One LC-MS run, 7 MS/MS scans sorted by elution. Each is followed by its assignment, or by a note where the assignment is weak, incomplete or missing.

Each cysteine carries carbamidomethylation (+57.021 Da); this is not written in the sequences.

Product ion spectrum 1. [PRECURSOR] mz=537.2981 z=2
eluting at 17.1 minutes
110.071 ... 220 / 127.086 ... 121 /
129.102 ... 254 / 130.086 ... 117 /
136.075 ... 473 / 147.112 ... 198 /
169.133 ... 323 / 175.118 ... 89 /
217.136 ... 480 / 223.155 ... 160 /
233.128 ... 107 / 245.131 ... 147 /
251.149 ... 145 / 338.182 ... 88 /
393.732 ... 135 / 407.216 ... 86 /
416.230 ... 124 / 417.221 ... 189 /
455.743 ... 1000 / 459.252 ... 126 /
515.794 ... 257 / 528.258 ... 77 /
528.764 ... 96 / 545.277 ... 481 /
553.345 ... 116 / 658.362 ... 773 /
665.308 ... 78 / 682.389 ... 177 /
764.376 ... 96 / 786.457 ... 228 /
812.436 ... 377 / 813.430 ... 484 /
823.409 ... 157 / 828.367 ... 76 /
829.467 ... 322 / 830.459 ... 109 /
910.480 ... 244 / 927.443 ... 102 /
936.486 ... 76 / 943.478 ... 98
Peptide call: LMK(+43.01)LQNQR - highly likely
Formula: C44H80N16O13S | Mass error: +0.5 ppm | Explained intensity: 35% | Source protein: Ferritin heavy chain (FTH1, P02794) | Location: 70-77 | Stretches of unproven order: L1-M2, N6-Q7
Fragment annotation:
y1: 175.118
y3: 417.221
y4: 545.277
y5: 658.362
y6: 829.467
b2: 245.131
b3: 416.230
y4-NH3: 528.258
y6-NH3: 812.436
y7-NH3: 943.478
a2: 217.136

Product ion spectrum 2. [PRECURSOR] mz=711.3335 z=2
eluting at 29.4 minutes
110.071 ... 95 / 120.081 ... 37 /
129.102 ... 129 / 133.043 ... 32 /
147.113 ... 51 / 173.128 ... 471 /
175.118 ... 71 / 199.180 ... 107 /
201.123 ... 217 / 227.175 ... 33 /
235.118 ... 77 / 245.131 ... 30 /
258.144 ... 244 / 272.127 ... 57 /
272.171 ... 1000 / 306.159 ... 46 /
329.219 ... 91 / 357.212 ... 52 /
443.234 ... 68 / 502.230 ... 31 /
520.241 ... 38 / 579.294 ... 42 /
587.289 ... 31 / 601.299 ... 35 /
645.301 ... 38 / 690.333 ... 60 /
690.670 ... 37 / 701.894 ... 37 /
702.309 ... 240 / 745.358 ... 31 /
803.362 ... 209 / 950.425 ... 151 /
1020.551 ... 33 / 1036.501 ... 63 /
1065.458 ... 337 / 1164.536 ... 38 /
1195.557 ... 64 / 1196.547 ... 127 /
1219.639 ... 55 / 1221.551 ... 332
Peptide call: TVGVDFTGSNGDPR - almost certain
Formula: C59H92N18O23 | Mass error: -4.1 ppm | Explained intensity: 71% | Source protein: Copine-3 (CPNE3, O75131) | Location: 293-306 | Stretches of unproven order: T1-V2, G8-D12
Fragment annotation:
y1: 175.118
y2: 272.171
y7: 702.309
y8: 803.362
y9: 950.425
y10: 1065.458
y12: 1221.551
b2: 201.123
b3: 258.144
b4: 357.212
b6-H2O: 601.299
a2: 173.128
a4: 329.219
Imm-F: 120.081

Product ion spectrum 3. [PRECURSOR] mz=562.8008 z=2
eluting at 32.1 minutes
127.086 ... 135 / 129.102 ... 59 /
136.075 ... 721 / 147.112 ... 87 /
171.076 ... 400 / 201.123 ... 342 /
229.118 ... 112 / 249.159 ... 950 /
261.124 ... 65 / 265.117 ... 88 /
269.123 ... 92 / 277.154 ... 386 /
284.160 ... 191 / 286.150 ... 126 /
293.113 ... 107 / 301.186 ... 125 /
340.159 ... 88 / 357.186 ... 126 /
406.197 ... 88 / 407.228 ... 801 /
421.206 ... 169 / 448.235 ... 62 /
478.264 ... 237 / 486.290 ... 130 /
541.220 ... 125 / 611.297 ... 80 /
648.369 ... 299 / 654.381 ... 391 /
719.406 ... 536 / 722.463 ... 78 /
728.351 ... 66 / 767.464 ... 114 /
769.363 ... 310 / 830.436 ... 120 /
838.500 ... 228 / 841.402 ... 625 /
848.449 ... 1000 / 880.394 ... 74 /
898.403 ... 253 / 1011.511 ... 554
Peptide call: IYEAGLAPYK - almost certain
Formula: C54H81N11O15 | Mass error: -3.8 ppm | Explained intensity: 58% | Source protein: Lactotransferrin (LTF, P02788) | Location: 83-92 | Stretches of unproven order: G5-L6, P8-Y9
Fragment annotation:
y1: 147.112
y3: 407.228
y4: 478.264
y6: 648.369
y7: 719.406
y8: 848.449
y9: 1011.511
b2: 277.154
b3: 406.197
y1-H2O: 129.102
y8-H2O: 830.436
a2: 249.159
int(PY): 261.124
int(YE-CO): 265.117
int(YE): 293.113
Imm-Y: 136.075

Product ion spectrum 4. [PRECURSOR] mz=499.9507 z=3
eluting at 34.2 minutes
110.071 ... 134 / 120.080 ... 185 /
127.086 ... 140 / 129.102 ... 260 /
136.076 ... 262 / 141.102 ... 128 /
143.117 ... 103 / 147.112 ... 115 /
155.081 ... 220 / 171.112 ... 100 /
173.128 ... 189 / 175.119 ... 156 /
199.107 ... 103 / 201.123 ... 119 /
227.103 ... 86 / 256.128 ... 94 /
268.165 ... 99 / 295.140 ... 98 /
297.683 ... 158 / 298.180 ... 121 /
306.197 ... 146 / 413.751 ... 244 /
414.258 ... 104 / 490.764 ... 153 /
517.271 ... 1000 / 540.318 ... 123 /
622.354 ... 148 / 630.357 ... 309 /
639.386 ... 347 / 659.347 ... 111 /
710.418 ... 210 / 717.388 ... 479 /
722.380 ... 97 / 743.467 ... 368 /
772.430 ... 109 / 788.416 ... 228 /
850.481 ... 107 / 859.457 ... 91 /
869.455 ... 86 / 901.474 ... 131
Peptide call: APVTK(+43.01)VAASIGNAQK - highly likely
Formula: C64H112N20O21 | Mass error: -0.5 ppm | Explained intensity: 56% | Source protein: PDZ and LIM domain protein 1 (PDLIM1, O00151) | Location: 242-256 | Stretches of unproven order: A1-V3, T4-K5, G11-Q14
Fragment annotation:
y1: 147.112
y5: 517.271
y6: 630.357
y7: 717.388
y8: 788.416
y9: 859.457
b3: 268.165
b5: 540.318
b6: 639.386
b7: 710.418
y1-H2O: 129.102
b6-NH3: 622.354
b9-H2O: 850.481
a2: 141.102
int(VA-CO): 143.117
int(VA): 171.112
int(VT-CO): 173.128
int(VT): 201.123

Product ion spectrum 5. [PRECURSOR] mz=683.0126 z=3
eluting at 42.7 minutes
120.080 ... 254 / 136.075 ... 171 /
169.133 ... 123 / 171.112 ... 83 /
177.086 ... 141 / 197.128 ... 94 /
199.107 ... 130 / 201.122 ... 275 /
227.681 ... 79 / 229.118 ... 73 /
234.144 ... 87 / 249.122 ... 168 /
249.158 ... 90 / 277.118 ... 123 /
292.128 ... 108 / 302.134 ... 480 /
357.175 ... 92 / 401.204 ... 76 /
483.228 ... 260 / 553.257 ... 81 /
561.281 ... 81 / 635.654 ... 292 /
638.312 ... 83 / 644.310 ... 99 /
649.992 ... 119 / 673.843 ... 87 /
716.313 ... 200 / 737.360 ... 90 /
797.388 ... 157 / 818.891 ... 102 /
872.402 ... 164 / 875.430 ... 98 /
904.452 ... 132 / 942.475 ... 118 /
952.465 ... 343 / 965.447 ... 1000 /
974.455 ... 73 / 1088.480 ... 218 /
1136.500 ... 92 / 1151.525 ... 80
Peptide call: VPTISINK(+43.01)TDGCHAYLSK - less likely
Fragment annotation:
y2: 234.144
y14²⁺: 818.891
y15²⁺: 875.430
y17³⁺: 649.992
b2: 197.128
a2: 169.133
Imm-Y: 136.075

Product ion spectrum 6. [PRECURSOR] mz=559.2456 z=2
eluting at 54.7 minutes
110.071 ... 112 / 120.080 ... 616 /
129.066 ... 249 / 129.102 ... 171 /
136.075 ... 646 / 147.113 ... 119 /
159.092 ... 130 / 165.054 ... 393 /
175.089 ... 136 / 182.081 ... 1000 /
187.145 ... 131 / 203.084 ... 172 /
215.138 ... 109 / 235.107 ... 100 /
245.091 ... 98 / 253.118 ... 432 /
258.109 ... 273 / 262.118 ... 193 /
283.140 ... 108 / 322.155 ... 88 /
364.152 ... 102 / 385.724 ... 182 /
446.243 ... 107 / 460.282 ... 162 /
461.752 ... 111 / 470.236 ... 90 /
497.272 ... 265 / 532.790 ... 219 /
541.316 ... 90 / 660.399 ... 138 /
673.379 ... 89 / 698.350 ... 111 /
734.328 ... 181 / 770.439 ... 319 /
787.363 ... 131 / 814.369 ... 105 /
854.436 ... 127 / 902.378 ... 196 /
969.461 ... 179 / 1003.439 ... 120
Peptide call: GAEIEYAMAY - almost certain
Formula: C50H72N10O17S | Mass error: -2.8 ppm | Explained intensity: 36% | Source protein: Myeloid-derived growth factor (MYDGF, Q969H8) | Location: 114-123 | Stretches of unproven order: G1-A2, I4-A7
Fragment annotation:
y1: 182.081
y2: 253.118
b2: 129.066
b3: 258.109
b7: 734.328
y2-H2O: 235.107
int(EYA): 364.152
Imm-Y: 136.075

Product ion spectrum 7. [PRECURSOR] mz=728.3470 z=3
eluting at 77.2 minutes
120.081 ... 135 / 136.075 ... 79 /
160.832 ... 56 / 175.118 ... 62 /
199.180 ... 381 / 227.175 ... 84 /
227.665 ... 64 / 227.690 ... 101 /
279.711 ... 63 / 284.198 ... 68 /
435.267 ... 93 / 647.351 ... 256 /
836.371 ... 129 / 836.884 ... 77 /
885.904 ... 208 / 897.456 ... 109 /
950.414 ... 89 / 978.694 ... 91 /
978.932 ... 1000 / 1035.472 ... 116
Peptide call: LIGEVSSGSGETFSYPDFLR with a sodium ion in place of a proton (+21.982 Da) (unlocalised) - about even
Fragment annotation:
y1: 175.118
y3: 435.267
y5: 647.351
y7: 897.456
y15²⁺: 836.371
y16²⁺: 885.904
y17²⁺: 950.414
y18²⁺: 978.932
y19²⁺: 1035.472
b2: 227.175
b3: 284.198
a2: 199.180
Imm-F: 120.081
Imm-Y: 136.075

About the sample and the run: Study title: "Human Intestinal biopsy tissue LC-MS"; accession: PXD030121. The sample originates from Homo sapiens. The sample: material: colon biopsy tissue; clinical group: severe ulcerative colitis; treatment: none (no infliximab history). Protease: trypsin. Mass spectrometer: Orbitrap Exploris 480. Fragmentation method: HCD.